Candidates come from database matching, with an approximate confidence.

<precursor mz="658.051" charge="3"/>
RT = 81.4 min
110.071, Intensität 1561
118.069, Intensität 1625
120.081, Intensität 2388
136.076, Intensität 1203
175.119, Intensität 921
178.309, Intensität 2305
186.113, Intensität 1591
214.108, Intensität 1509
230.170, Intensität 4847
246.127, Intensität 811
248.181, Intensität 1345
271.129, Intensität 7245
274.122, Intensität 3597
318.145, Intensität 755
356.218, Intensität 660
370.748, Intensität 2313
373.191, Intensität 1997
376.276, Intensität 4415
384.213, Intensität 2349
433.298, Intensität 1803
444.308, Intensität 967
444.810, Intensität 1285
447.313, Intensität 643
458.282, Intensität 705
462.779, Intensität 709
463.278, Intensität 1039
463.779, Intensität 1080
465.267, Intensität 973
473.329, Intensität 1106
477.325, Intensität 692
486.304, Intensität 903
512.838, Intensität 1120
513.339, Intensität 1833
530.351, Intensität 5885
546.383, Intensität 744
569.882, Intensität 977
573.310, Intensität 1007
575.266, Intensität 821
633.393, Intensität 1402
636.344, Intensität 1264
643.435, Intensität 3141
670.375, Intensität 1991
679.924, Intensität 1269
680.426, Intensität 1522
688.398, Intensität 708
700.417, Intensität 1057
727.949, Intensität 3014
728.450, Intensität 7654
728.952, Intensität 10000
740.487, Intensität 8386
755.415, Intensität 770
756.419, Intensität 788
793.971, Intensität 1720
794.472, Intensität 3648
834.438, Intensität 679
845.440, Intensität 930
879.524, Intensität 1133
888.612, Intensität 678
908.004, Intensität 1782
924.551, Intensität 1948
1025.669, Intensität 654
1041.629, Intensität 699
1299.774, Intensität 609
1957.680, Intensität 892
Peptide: [+229.1629]-DLDTVRPVVDWAK[+229.1629]
Estimated confidence: probable, 90%
Molecular formula: C84[13C]8H148N20[15N]2O25
Monoisotopic mass: 1971.1195 Da
Bonds covered: 6 of 12
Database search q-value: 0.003
Neutral mass: 1971.131 Da
Interpreted peaks:
ion	m/z
tag ion	230.17
y1	376.28
b10^2+	670.38
y3	633.39
y10^2+	700.42
b3	573.31
b6^2+	465.27
b5-H2O	755.42
b2	458.28
y2	447.31

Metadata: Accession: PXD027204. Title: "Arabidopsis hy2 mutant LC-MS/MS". The sample comes from Arabidopsis thaliana. Recorded for this sample: strain: Col-4; material: seedlings; genotype: wild type; medium: half-strength Murashige and Skoog, 1% sucrose, agar; fraction: 5. Peptides were generated by digestion with trypsin. Instrument: Orbitrap Fusion Lumos; fragmentation: HCD.